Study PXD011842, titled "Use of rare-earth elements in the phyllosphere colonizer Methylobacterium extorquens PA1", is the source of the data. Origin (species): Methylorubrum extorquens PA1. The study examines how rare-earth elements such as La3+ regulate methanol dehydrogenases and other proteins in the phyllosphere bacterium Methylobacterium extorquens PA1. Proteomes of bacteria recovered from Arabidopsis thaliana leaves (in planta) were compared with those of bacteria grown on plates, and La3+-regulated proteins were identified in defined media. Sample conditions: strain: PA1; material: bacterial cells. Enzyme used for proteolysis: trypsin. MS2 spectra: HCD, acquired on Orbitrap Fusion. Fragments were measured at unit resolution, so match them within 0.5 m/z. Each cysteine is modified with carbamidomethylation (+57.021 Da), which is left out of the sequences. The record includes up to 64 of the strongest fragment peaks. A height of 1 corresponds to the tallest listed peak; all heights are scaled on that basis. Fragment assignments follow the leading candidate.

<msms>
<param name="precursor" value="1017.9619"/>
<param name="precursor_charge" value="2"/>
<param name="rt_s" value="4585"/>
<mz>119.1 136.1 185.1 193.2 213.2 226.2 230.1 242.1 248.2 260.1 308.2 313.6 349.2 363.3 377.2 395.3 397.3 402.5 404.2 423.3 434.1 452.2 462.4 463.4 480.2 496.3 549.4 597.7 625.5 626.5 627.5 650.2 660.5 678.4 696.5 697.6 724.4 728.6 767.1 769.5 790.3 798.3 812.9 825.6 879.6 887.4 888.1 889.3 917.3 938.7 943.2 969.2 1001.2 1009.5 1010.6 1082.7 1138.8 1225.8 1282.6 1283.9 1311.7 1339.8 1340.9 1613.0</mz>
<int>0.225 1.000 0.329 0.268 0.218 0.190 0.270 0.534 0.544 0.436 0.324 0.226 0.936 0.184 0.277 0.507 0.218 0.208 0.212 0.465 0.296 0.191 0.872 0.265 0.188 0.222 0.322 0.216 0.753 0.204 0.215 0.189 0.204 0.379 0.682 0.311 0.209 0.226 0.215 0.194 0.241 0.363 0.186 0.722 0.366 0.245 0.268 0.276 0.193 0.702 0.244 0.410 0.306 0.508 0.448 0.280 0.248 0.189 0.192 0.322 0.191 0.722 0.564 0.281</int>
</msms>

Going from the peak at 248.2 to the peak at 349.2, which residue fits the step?
For a gap of 101.0, the match is threonine (T), with residue mass 101.0.

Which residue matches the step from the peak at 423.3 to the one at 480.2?
Here the gap is 56.9, a match for glycine (G) with its residue mass of 57.0.

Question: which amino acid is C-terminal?
That is lysine (K).

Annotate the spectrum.
y2 at 248.2, y3 at 349.2, y4 at 462.4, y5 at 625.5, y7 at 825.6, y8 at 938.7, y10 at 1138.8, y11 at 1225.8, y12 at 1282.6, y13 at 1339.8, y16 at 1613.0, y18++ at 917.3, b3 at 260.1, b4 at 423.3, b5 at 480.2, y2-H2O at 230.1, y15-H2O++ at 769.5, b2-H2O at 185.1, b3-H2O at 242.1, b6-H2O at 549.4, b7-H2O at 678.4, a4 at 395.3, a5 at 452.2, a14 at 1311.7, y6 or b7 at 696.5, Imm-Y at 136.1, y4 isotope at 463.4, y5 isotope at 626.5, y13 isotope at 1340.9

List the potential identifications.
DSGYGSEGGSEAIEAYLTTK
Conf.: secure

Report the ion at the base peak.
For m/z 136.1, the assignment is Imm-Y: the immonium ion of tyrosine.

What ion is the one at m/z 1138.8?
m/z 1138.8 is identified as y10, representing the last 10 residues (EAIEAYLTTK), charge 1+.

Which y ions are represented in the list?
y2, y3, y4, y5, y7, y8, y10, y11, y12, y13, y16 and y18.

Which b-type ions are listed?
b3, b4 and b5.